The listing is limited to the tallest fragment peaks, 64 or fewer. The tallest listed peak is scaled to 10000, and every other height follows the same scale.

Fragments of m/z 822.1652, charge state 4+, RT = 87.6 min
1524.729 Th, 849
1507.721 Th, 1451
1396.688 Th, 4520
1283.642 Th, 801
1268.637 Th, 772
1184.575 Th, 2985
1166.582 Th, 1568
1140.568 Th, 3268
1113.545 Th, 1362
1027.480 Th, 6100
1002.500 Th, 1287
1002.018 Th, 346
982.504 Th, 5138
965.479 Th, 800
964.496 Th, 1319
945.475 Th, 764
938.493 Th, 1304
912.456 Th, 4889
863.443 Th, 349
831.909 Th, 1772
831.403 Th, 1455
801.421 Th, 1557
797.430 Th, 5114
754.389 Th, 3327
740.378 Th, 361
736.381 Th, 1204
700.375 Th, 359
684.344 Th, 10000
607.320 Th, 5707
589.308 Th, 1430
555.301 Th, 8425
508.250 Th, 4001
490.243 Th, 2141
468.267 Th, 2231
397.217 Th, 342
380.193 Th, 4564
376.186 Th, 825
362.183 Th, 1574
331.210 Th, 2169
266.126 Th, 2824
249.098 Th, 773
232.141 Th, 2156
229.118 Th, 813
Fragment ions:
232.141	y2 +GR
331.210	y3 +V
468.267	y4 +H
555.301	y5 +S
684.344	y6 +E
797.430	y7 +I
912.456	y8 +D
1027.480	y9 +D
1140.568	y10 +L
1268.637	y11 +Q
1396.688	y13 +GA
1524.729	y14 +Q
831.403	y15²⁺ +H
380.193	b3 +ELH
508.250	b4 +Q
607.320	b5 +V
754.389	b6 +F
982.504	b8 +LD
1113.545	b9 +M
1184.575	b10 +A
1283.642	b11 +V
945.475	b16²⁺
1507.721	y14-NH3
362.183	b3-H2O
490.243	b4-H2O
589.308	b5-H2O
736.381	b6-H2O
964.496	b8-H2O
965.479	b8-NH3
1166.582	b10-H2O
229.118	int(LD)
266.126	int(HQ)
376.186	int(FLD)
831.909	y15²⁺ isotope
Putative peptide: ELHQVFLDMAVLVEHQGAQLDDIESHVGR [99%]
Calculated monoisotopic mass: 3284.6248 Da
Matched intensity: 94%
Observed mass: 3284.632 Da
Order not fixed by the main ion series: E1-H3, L7-D8, L12-E14, G17-A18, G28-R29

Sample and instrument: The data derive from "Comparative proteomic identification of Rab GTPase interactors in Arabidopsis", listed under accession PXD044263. The sample is from Arabidopsis thaliana. The sample: strain: Col-0; material: roots; treatment: naphthyl acetic acid; dose: 5 µM; time: 3 days after treatment (17 days growth); medium: 0.3x Murashige and Skoog, 1% sucrose, liquid; extract: anti-GFP co-immunoprecipitation of crosslinked microsomes. The digest was prepared with trypsin. Mass spectrometer: Q Exactive.